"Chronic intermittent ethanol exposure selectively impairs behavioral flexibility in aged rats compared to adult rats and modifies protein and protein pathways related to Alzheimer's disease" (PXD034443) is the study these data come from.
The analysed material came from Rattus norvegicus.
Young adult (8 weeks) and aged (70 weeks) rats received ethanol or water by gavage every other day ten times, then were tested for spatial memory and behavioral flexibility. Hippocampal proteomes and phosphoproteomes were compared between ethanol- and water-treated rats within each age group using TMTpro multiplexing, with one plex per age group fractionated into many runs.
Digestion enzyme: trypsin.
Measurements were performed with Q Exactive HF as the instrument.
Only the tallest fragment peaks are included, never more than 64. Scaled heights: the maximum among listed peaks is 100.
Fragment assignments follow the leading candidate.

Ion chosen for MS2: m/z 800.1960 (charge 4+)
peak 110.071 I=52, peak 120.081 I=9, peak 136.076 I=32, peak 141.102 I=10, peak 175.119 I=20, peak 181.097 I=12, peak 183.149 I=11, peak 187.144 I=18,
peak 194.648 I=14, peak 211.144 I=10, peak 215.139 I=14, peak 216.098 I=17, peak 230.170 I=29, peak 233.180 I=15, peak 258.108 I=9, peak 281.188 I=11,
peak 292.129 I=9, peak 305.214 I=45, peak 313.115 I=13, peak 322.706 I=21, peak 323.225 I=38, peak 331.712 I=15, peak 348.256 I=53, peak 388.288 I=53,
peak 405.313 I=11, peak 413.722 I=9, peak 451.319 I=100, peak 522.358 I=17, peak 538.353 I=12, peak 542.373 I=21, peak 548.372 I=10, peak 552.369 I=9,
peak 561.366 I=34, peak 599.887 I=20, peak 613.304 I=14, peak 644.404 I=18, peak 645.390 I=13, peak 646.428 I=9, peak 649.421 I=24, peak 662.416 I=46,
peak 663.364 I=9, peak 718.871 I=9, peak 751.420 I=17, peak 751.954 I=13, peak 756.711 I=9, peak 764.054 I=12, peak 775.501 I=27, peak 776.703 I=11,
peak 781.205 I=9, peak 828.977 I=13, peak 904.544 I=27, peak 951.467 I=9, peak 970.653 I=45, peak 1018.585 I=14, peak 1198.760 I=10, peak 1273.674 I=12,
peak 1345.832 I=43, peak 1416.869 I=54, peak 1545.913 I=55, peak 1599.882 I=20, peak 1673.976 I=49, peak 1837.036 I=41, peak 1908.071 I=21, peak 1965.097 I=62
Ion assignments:
451.319: y1
970.653: y3
542.373: y4^2+
1198.760: y5
599.887: y5^2+
1345.832: y6
1416.869: y7
1545.913: y8
1673.976: y9
1837.036: y10
1908.071: y11
1965.097: y12
561.366: b2
281.188: b2^2+
662.416: b3
331.712: b3^2+
775.501: b4
904.544: b5
1018.585: b6
828.977: y9-NH3^2+
644.404: b3-H2O
645.390: b3-NH3
322.706: b3-H2O^2+
1273.674: b9-NH3
405.313: a1
187.144: internal TI-CO
215.139: internal TI
216.098: internal SQ
258.108: internal QE
292.129: internal YQ
120.081: Imm-F
136.076: Imm-Y
305.214: tag ion
Top hit: K[+304.2071]QTIENSQGAYQEAFDISK[+304.2071]K[+304.2071] - 0.75 / [+304.2071]-KQTIENSQGAYQEAFDISK[+304.2071]K[+304.2071] - 0.25
These differ only in where the modification sits.
Observed mass: 3196.755 Da